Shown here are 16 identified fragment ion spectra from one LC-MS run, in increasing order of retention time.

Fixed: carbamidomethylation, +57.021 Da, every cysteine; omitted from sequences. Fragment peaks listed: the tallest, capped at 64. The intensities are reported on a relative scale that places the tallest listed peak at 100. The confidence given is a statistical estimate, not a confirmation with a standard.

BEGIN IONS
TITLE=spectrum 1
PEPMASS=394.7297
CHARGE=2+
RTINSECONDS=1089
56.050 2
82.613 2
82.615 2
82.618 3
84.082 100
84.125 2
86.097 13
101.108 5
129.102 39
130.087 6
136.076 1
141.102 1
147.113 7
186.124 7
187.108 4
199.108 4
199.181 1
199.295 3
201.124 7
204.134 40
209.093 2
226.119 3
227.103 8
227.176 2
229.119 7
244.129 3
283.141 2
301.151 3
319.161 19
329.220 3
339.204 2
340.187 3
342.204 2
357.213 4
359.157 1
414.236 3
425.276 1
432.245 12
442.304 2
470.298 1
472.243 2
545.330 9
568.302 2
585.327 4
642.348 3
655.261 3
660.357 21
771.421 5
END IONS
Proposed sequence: KDIIDGK
Match probability: 99%
Alternatives: none in contention
Backbone bonds with an ion: 6 of 6 | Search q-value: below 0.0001 | Order taken from the database: none
Peak assignments: {"y_1 +K": 147.113, "y_2 +G": 204.134, "y_3 +D": 319.161, "y_4 +I": 432.245, "y_5 +I": 545.330, "y_6 +D": 660.357, "b_2 +KD": 244.129, "b_3 +I": 357.213, "b_4 +I": 470.298, "b_5 +D": 585.327, "b_6 +G": 642.348, "y_1-18": 129.102, "y_1-17": 130.087, "y_2-18": 186.124, "y_2-17": 187.108, "y_3-18": 301.151, "y_4-18": 414.236, "b_2-18": 226.119, "b_2-17": 227.103, "b_3-18": 339.204, "b_3-17": 340.187, "b_5-17": 568.302, "a_1": 101.108, "a_3": 329.220, "a_4": 442.304, "II-28 internal": 199.181, "DI-28 internal": 201.124, "II internal": 227.176, "DI internal": 229.119, "DII internal": 342.204, "immonium K-17": 84.082, "immonium L/I": 86.097}

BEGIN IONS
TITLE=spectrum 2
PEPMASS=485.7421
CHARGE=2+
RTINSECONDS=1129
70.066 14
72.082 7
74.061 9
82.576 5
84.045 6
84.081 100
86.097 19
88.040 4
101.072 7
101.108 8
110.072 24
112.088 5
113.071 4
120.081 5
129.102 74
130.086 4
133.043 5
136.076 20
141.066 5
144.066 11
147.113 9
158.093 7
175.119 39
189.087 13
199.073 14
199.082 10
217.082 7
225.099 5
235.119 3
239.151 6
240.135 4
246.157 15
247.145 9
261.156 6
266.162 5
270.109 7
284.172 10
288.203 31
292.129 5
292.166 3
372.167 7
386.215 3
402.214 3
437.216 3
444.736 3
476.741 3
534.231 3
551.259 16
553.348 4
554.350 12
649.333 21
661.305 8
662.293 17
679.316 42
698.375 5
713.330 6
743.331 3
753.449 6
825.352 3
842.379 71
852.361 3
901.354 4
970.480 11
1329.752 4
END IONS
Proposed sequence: KYQNFDR
Match probability: 99%
Alternatives: none in contention
Backbone bonds with an ion: 5 of 6 | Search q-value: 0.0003 | Order taken from the database: F5-D6
Peak assignments: {"y_1 +R": 175.119, "y_3 +FD": 437.216, "y_4 +N": 551.259, "y_5 +Q": 679.316, "y_6 +Y": 842.379, "b_2 +KY": 292.166, "y_1-17": 158.093, "y_4-17": 534.231, "y_5-18": 661.305, "y_5-17": 662.293, "y_6-17": 825.352, "b_3-18": 402.214, "a_1": 101.108, "precursor-18^2+": 476.741, "precursor": 970.480, "immonium Q-17": 84.045, "immonium K-17": 84.081, "immonium D": 88.040, "immonium Q": 101.072, "immonium R-17": 112.088, "immonium F": 120.081, "immonium Y": 136.076}

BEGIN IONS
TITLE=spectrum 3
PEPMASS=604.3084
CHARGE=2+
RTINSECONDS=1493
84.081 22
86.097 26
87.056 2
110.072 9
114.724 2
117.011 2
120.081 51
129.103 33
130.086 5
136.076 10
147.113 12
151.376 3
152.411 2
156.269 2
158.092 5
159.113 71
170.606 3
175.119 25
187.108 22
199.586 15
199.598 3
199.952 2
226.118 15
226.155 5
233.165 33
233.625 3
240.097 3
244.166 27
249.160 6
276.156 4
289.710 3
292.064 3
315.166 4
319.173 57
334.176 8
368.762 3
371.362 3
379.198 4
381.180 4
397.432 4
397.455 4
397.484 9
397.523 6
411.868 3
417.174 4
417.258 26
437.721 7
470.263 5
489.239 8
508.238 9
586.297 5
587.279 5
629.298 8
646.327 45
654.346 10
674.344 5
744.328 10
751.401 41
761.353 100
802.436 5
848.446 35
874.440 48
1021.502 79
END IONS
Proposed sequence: SVFIDNDKNR
Match probability: 99%
Alternatives: none in contention
Backbone bonds with an ion: 6 of 9 | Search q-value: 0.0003 | Order taken from the database: S1-V2, N6-D7, K8-N9
Peak assignments: {"y_1 +R": 175.119, "y_3 +KN": 417.258, "y_5 +ND": 646.327, "y_6 +D": 761.353, "y_6^2+": 381.180, "y_7 +I": 874.440, "y_7^2+": 437.721, "y_8 +F": 1021.502, "b_2 +SV": 187.108, "b_3 +F": 334.176, "y_1-17": 158.092, "y_5-17": 629.298, "y_6-17": 744.328, "a_2": 159.113, "immonium K-17": 84.081, "immonium L/I": 86.097, "immonium N": 87.056, "immonium F": 120.081}

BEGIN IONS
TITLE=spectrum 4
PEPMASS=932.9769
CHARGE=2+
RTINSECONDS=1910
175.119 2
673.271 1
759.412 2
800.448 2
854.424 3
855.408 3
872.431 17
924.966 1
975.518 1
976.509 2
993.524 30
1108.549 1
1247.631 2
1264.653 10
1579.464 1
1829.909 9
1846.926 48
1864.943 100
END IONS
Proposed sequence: QLLMDRDPHGNVQVSR
Match probability: 90%
Alternatives: none in contention
Backbone bonds with an ion: 5 of 15 | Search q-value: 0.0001 | Order taken from the database: Q1-D5, P8-H9, G10-S15
Peak assignments: {"y_1 +R": 175.119, "y_7": 759.412, "y_9 +PH": 993.524, "y_10 +D": 1108.549, "y_11 +R": 1264.653, "b_7": 872.431, "y_9-18": 975.518, "y_11-17": 1247.631, "b_7-18": 854.424, "b_7-17": 855.408, "precursor": 1864.943}

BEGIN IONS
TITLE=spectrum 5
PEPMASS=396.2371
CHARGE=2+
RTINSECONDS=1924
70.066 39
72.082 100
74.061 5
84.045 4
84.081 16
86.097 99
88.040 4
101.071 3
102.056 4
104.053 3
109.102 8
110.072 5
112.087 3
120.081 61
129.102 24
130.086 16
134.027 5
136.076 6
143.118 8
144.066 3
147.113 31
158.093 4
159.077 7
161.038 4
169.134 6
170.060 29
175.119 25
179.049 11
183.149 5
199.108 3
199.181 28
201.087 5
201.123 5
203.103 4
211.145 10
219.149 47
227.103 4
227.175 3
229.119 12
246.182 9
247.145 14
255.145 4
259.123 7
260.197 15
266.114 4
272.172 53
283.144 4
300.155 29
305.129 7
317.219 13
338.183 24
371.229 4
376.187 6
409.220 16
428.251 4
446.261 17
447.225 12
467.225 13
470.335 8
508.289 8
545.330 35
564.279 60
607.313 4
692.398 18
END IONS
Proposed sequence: VFVEAVK
Match probability: 99%
Alternatives: none in contention
Backbone bonds with an ion: 6 of 6 | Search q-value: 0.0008 | From protein: ABC transporter, ATP-binding protein (TPHV1_170024, A0A0B7GS59) | Order taken from the database: none
Peak assignments: {"y_1 +K": 147.113, "y_2 +V": 246.182, "y_3 +A": 317.219, "y_4 +E": 446.261, "y_5 +V": 545.330, "y_6 +F": 692.398, "b_2 +VF": 247.145, "y_1-18": 129.102, "y_1-17": 130.086, "y_4-18": 428.251, "a_2": 219.149, "VEA internal": 300.155, "FVE internal": 376.187, "FVEA internal": 447.225, "immonium V": 72.082, "immonium E-18": 84.045, "immonium K-17": 84.081, "immonium E": 102.056, "immonium F": 120.081}

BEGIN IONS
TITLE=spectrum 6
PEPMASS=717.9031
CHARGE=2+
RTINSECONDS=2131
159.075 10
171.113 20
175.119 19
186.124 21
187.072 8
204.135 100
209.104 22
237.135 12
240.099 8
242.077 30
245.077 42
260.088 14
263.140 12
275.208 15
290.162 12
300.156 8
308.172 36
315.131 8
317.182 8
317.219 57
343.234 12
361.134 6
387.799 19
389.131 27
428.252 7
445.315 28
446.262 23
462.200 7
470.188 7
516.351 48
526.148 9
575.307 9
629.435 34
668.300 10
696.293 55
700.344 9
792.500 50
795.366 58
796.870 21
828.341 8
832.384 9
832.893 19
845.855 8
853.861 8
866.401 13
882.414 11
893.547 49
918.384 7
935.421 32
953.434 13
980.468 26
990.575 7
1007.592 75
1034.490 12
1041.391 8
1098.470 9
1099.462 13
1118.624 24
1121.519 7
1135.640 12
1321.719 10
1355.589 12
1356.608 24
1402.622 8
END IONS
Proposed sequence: LGEQNTYIAGLKK
Match probability: 99%
Alternatives: none in contention
Backbone bonds with an ion: 10 of 12 | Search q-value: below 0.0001 | Order taken from the database: G10-L11
Peak assignments: {"y_2 +KK": 275.208, "y_4 +GL": 445.315, "y_5 +A": 516.351, "y_6 +I": 629.435, "y_7 +Y": 792.500, "y_8 +T": 893.547, "y_9 +N": 1007.592, "y_10 +Q": 1135.640, "y_12 +GE": 1321.719, "b_2 +LG": 171.113, "b_3 +E": 300.156, "y_10-17": 1118.624, "GEQ internal": 315.131}

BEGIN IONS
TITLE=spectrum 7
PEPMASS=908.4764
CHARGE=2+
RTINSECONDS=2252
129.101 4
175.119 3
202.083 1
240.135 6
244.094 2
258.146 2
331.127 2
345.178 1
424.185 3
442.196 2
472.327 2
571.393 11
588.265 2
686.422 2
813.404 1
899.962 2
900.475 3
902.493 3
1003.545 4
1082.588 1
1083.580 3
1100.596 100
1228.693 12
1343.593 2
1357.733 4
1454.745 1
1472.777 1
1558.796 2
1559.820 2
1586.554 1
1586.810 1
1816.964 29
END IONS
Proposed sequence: ASVSNEKPTSEDVALLR
Match probability: 99%
Alternatives: none in contention
Backbone bonds with an ion: 11 of 16 | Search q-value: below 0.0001 | From protein: Uncharacterized protein (FUT82_16055, A0AAE6IW89) | Order taken from the database: A1-V3, S10-E11, A14-L16
Peak assignments: {"y_1 +R": 175.119, "y_4 +ALL": 472.327, "y_5 +V": 571.393, "y_6 +D": 686.422, "y_8 +SE": 902.493, "y_9 +T": 1003.545, "y_10 +P": 1100.596, "y_11 +K": 1228.693, "y_12 +E": 1357.733, "b_3 +ASV": 258.146, "b_4 +S": 345.178, "b_6 +NE": 588.265, "y_10-18": 1082.588, "y_10-17": 1083.580, "y_13-17": 1454.745, "b_3-18": 240.135, "b_5-17": 442.196, "precursor-17^2+": 899.962, "SN internal": 202.083, "NE internal": 244.094, "SNE internal": 331.127}

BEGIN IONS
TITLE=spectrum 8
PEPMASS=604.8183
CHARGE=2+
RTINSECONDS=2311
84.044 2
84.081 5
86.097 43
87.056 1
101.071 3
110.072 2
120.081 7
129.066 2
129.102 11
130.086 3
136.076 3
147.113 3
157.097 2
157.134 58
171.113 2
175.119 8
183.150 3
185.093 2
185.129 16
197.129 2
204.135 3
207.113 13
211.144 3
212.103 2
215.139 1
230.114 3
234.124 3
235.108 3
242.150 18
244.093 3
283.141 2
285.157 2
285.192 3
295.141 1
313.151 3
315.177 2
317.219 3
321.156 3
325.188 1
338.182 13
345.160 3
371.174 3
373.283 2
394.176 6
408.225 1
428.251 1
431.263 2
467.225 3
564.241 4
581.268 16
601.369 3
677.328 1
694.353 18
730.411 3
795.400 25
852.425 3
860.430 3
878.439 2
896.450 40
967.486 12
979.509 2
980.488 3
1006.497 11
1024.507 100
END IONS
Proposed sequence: AIGATTLNEYR
Match probability: 99%
Alternatives: none in contention
Backbone bonds with an ion: 9 of 10 | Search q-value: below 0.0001 | Order taken from the database: A1-I2
Peak assignments: {"y_1 +R": 175.119, "y_2 +Y": 338.182, "y_3 +E": 467.225, "y_4 +N": 581.268, "y_5 +L": 694.353, "y_6 +T": 795.400, "y_7 +T": 896.450, "y_8 +A": 967.486, "y_9 +G": 1024.507, "b_2 +AI": 185.129, "b_3 +G": 242.150, "y_2-17": 321.156, "y_4-17": 564.241, "y_5-17": 677.328, "y_7-18": 878.439, "y_9-18": 1006.497, "a_2": 157.134, "GA-28 internal": 101.071, "GA internal": 129.066, "IG internal": 171.113, "TL-18 internal": 197.129, "GAT-18 internal": 212.103, "TL internal": 215.139, "GAT internal": 230.114, "NE internal": 244.093, "immonium E-18": 84.044, "immonium L/I": 86.097, "immonium N": 87.056, "immonium Y": 136.076}

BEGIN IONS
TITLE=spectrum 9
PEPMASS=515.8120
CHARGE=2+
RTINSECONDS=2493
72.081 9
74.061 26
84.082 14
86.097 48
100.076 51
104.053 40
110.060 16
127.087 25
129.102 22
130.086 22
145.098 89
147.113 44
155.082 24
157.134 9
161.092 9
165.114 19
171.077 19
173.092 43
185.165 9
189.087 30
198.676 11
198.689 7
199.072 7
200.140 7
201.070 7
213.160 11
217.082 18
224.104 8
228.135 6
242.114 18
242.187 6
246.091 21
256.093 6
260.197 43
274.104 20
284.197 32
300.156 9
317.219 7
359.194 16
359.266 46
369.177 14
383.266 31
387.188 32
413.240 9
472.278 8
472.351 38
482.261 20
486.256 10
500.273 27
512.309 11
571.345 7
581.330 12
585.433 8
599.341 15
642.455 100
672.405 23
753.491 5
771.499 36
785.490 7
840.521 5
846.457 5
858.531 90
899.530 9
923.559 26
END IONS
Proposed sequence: ATSEGIIVIK
Match probability: 99%
Alternatives: none in contention
Backbone bonds with an ion: 8 of 9 | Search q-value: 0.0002 | From protein: Elongation factor Ts (tsf, A0A0B7GS02) | Order taken from the database: A1-T2
Peak assignments: {"y_1 +K": 147.113, "y_2 +I": 260.197, "y_3 +V": 359.266, "y_4 +I": 472.351, "y_5 +I": 585.433, "y_6 +G": 642.455, "y_7 +E": 771.499, "y_8 +S": 858.531, "b_2 +AT": 173.092, "y_1-18": 129.102, "y_1-17": 130.086, "y_2-18": 242.187, "y_7-18": 753.491, "y_8-18": 840.521, "b_2-18": 155.082, "b_3-18": 242.114, "a_2": 145.098, "TS-28 internal": 161.092, "TS-18 internal": 171.077, "IV-28 internal": 185.165, "TS internal": 189.087, "SE-18 internal": 199.072, "IV internal": 213.160, "SE internal": 217.082, "SEG-18 internal": 256.093, "SEG internal": 274.104, "GII internal": 284.197, "EGI internal": 300.156, "GIIV internal": 383.266, "SEGI internal": 387.188, "EGII internal": 413.240, "immonium V": 72.081, "immonium T": 74.061, "immonium K-17": 84.082, "immonium L/I": 86.097}
Probably mixed in: MNINIQAVK [z=2] - b_2 246.091, y_3 317.219, y_6 672.405, y_7 785.490, y_8 899.530

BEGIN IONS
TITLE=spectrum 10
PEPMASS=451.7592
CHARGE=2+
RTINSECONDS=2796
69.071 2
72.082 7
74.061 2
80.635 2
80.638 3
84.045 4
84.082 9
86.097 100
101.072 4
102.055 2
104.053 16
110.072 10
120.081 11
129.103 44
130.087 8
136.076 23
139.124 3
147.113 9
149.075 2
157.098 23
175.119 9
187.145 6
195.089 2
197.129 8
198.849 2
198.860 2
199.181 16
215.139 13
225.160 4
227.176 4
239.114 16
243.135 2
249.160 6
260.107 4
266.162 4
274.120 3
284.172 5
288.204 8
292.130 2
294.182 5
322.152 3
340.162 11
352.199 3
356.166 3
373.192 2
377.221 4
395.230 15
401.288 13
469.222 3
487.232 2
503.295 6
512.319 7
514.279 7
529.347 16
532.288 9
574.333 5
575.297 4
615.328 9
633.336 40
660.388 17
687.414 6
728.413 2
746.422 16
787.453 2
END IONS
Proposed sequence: ELMQIIR
Match probability: 99%
Alternatives: none in contention
Backbone bonds with an ion: 5 of 6 | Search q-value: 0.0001 | From protein: TRAP transporter large permease (FUT82_00215, A0A0B7GY96) | Order taken from the database: E1-L2
Peak assignments: {"y_1 +R": 175.119, "y_2 +I": 288.204, "y_3 +I": 401.288, "y_4 +Q": 529.347, "y_5 +M": 660.388, "b_2 +EL": 243.135, "y_4-17": 512.319, "b_3-18": 356.166, "a_1": 102.055, "a_2": 215.139, "LMQ internal": 373.192, "immonium E-18": 84.045, "immonium L/I": 86.097, "immonium Q": 101.072, "immonium M": 104.053}

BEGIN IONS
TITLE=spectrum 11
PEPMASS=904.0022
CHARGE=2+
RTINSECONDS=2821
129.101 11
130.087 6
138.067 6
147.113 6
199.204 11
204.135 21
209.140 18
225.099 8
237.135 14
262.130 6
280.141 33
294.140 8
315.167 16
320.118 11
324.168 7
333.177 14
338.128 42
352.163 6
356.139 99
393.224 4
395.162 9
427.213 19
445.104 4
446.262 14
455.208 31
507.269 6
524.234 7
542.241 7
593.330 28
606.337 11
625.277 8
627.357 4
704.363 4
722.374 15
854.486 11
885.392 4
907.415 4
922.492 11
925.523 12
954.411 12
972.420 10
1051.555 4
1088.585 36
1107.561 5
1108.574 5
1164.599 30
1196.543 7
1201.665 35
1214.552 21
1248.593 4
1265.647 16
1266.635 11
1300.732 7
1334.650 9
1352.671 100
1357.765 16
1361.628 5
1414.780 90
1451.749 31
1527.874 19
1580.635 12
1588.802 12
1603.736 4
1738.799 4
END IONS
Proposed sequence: AAHIGGVIYAGGIAPAGVGR
Match probability: 90%
Alternatives: none in contention
Backbone bonds with an ion: 9 of 19 | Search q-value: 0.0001 | From protein: Alcohol dehydrogenase, iron-dependent (FUT82_01120, A0A0B7GWS6) | Order taken from the database: A1-H3, G11-I13, A14-R20
Peak assignments: {"y_7": 627.357, "y_10 +GGI": 854.486, "y_11 +A": 925.523, "y_12 +Y": 1088.585, "y_13 +I": 1201.665, "y_14 +V": 1300.732, "y_15 +G": 1357.765, "y_16 +G": 1414.780, "y_17 +I": 1527.874, "b_3 +AAH": 280.141, "b_4 +I": 393.224, "b_6 +GG": 507.269, "b_7 +V": 606.337, "b_3-18": 262.130}
Probably mixed in: MSHVSTGGGASLEFLEGK [z=2] - y_1 147.113, y_2 204.135, y_3 333.177, b_3 356.139, y_4 446.262, b_4 455.208, b_5 542.241, y_5 593.330, y_6 722.374, b_10 885.392, y_8 922.492, b_11 972.420, y_12 1164.599, b_13 1214.552, y_13 1265.647, y_14 1352.671, y_15 1451.749, y_16 1588.802, b_16 1603.736

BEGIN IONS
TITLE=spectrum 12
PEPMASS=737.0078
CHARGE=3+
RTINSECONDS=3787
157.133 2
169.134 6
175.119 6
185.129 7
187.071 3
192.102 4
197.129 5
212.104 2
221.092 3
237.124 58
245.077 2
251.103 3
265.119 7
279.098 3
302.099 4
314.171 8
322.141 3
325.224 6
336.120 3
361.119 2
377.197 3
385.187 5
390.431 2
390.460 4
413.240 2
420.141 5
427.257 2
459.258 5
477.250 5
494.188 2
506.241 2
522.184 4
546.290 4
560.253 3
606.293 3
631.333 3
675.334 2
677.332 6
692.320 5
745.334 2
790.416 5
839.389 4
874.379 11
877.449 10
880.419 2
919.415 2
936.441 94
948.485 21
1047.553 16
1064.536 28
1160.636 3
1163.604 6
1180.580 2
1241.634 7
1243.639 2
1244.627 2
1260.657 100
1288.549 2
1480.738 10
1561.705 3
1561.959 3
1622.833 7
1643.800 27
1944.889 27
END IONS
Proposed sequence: TYGEDYGYPVKPFWEMAR
Match probability: 99%
Alternatives: none in contention
Backbone bonds with an ion: 13 of 17 | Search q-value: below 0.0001 | From protein: Histidinol-phosphatase (FUT82_11690, A0A0B7GW58) | Order taken from the database: T1-Y2, E4-D5, G7-Y8, M16-A17
Peak assignments: {"y_1 +R": 175.119, "y_3 +MA": 377.197, "y_4 +E": 506.241, "y_5 +W": 692.320, "y_6 +F": 839.389, "y_7 +P": 936.441, "y_8 +K": 1064.536, "y_9 +V": 1163.604, "y_10 +P": 1260.657, "y_12 +GY": 1480.738, "y_13 +Y": 1643.800, "y_16 +GED": 1944.889, "b_2 +TY": 265.119, "b_3 +G": 322.141, "y_7-17": 919.415, "y_10-17": 1243.639, "a_2": 237.124, "PV-28 internal": 169.134, "GE internal": 187.071, "PV internal": 197.129, "YG internal": 221.092, "ED internal": 245.077, "DY-28 internal": 251.103, "DY internal": 279.098, "GED internal": 302.099, "PVK internal": 325.224, "DYG internal": 336.120, "PFWE internal": 560.253}
Probably mixed in: LAEIVASIAEGCLK [z=2] - b_2 185.129, b_3 314.171, b_4 427.257, y_4 477.250, y_5 606.293, y_6 677.332, y_7 790.416, y_8 877.449, y_9 948.485, y_10 1047.553, y_11 1160.636

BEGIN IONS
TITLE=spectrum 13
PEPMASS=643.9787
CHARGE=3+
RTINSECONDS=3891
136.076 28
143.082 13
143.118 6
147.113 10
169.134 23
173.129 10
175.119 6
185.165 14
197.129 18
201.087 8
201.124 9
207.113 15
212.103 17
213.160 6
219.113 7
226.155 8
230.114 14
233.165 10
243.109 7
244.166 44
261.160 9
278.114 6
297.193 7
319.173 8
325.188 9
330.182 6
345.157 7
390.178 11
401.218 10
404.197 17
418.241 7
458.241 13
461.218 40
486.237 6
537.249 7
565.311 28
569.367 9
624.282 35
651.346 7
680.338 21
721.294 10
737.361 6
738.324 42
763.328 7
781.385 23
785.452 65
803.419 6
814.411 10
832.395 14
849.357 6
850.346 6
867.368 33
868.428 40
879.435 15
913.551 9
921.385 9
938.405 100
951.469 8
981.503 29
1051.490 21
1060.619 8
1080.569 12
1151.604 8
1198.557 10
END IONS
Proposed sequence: AASLFAGNFLAENYGCPK
Match probability: 99%
Alternatives: none in contention
Backbone bonds with an ion: 12 of 17 | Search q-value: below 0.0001 | From protein: Electron transport complex, RnfABCDGE type, G subunit (rnfG, A0A0B7GRV7) | Order taken from the database: L4-N8
Peak assignments: {"y_1 +K": 147.113, "y_2 +P": 244.166, "y_3 +C": 404.197, "y_4 +G": 461.218, "y_5 +Y": 624.282, "y_6 +N": 738.324, "y_7 +E": 867.368, "y_8 +A": 938.405, "y_9 +L": 1051.490, "y_10 +F": 1198.557, "b_2 +AA": 143.082, "b_3 +S": 230.114, "b_9": 879.435, "y_2-18": 226.155, "y_6-17": 721.294, "y_7-18": 849.357, "y_7-17": 850.346, "y_8-17": 921.385, "b_3-18": 212.103, "b_4-18": 325.188, "SL-28 internal": 173.129, "AE internal": 201.087, "SL internal": 201.124, "FA internal": 219.113, "LF-28 internal": 233.165, "AGN internal": 243.109, "LF internal": 261.160, "NY internal": 278.114, "FAGN internal": 390.178, "immonium Y": 136.076}

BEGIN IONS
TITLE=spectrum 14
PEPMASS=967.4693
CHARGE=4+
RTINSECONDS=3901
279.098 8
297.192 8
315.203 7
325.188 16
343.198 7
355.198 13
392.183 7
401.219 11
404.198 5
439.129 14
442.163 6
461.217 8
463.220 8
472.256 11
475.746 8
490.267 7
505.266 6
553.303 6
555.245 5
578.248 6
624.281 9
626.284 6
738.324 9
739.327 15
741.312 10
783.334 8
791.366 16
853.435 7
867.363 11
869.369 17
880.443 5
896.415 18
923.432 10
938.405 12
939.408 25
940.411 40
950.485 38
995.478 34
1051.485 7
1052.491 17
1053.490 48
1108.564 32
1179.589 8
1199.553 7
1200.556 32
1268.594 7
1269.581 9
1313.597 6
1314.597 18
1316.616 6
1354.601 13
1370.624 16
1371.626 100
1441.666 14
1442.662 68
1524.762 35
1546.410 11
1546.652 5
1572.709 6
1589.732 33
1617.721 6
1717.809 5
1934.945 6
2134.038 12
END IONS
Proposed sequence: DGSGSEHLLVICYDAVQGSPEKPFTGTAPFSTELEK
Match probability: 90%
Alternatives: none in contention
Backbone bonds with an ion: 10 of 35 | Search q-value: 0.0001 | From protein: DNA ligase (ligA, A0A0B7GSA1) | Order taken from the database: D1-L8, Y13-A15, V16-K22, P23-T25, G26-A28, F30-K36
Peak assignments: {"y_7": 853.435, "y_8 +P": 950.485, "y_8^2+": 475.746, "y_11 +GTA": 1179.589, "y_14 +PFT": 1524.762, "b_8": 783.334, "b_9 +L": 896.415, "b_10 +V": 995.478, "b_11 +I": 1108.564, "b_12 +C": 1268.594, "b_15 +YDA": 1617.721, "y_20-17": 2134.038, "y_25-17^2+": 1371.626, "a_15": 1589.732, "PEK internal": 355.198, "CYD internal": 439.129}

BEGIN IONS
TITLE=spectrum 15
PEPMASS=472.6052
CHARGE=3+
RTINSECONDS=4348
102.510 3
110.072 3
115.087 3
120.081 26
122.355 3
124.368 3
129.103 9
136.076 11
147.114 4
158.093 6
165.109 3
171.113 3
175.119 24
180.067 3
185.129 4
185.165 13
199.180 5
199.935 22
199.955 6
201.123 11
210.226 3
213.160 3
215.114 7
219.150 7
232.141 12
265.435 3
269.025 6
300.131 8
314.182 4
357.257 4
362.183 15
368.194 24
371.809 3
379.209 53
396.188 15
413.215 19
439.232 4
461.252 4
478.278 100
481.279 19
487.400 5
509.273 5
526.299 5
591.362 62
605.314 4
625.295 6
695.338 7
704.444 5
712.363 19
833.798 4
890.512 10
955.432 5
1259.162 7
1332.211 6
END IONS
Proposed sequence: LGGNALADIIVFGR
Match probability: 99%
Alternatives: none in contention
Backbone bonds with an ion: 9 of 13 | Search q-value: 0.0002 | From protein: Urocanate reductase (FUT82_04145, A0A0B7GRK1) | Order taken from the database: L1-G2, G3-A5, A7-D8
Peak assignments: {"y_1 +R": 175.119, "y_2 +G": 232.141, "y_3 +F": 379.209, "y_4 +V": 478.278, "y_5 +I": 591.362, "y_6 +I": 704.444, "y_8 +AD": 890.512, "b_2 +LG": 171.113, "b_5 +GNA": 413.215, "b_6 +L": 526.299, "b_8 +AD": 712.363, "y_1-17": 158.093, "y_2-17": 215.114, "y_3-17": 362.183, "y_4-17": 461.252, "b_5-17": 396.188, "b_6-17": 509.273, "b_8-17": 695.338, "AL internal": 185.129, "IV-28 internal": 185.165, "IV internal": 213.160, "GGNA internal": 300.131, "immonium F": 120.081}

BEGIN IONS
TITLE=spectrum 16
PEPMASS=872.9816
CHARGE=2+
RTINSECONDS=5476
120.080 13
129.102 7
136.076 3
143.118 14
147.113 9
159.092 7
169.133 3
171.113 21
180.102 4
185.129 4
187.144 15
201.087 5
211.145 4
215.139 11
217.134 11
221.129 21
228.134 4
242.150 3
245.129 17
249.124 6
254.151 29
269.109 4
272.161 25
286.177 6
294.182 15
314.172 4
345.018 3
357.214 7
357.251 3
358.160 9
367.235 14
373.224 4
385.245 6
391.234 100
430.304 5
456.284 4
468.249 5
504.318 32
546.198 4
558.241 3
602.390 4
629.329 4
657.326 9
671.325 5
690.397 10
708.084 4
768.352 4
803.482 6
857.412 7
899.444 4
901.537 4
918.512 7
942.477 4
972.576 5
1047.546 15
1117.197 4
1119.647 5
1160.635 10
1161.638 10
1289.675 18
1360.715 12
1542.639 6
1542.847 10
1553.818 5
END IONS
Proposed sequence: AVTLAELEDIWLPFK
Match probability: 99%
Alternatives: none in contention
Backbone bonds with an ion: 13 of 14 | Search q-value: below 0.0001 | From protein: RNA-binding transcriptional accessory protein (FUT82_00330, A0A0B7GXM5) | Order taken from the database: A1-V2
Peak assignments: {"y_1 +K": 147.113, "y_2 +F": 294.182, "y_3 +P": 391.234, "y_4 +L": 504.318, "y_5 +W": 690.397, "y_6 +I": 803.482, "y_7 +D": 918.512, "y_8 +E": 1047.546, "y_9 +L": 1160.635, "y_10 +E": 1289.675, "y_11 +A": 1360.715, "b_2 +AV": 171.113, "b_3 +T": 272.161, "b_4 +L": 385.245, "b_5 +A": 456.284, "b_9": 942.477, "y_1-18": 129.102, "y_3-18": 373.224, "b_3-18": 254.151, "b_4-18": 367.235, "a_2": 143.118, "a_4": 357.251, "LA internal": 185.129, "TL-28 internal": 187.144, "AE internal": 201.087, "LP internal": 211.145, "TL internal": 215.139, "PF-28 internal": 217.134, "PF internal": 245.129, "TLA internal": 286.177, "LAE internal": 314.172, "LED internal": 358.160, "immonium F": 120.080, "immonium W": 159.092, "y_9 iso1": 1161.638}

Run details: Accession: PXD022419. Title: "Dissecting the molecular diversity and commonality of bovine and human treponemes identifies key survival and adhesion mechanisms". Sample conditions: organism: Treponema phagedenis; material: cell pellet. enzyme=trypsin. The instrument in this experiment was Q Exactive.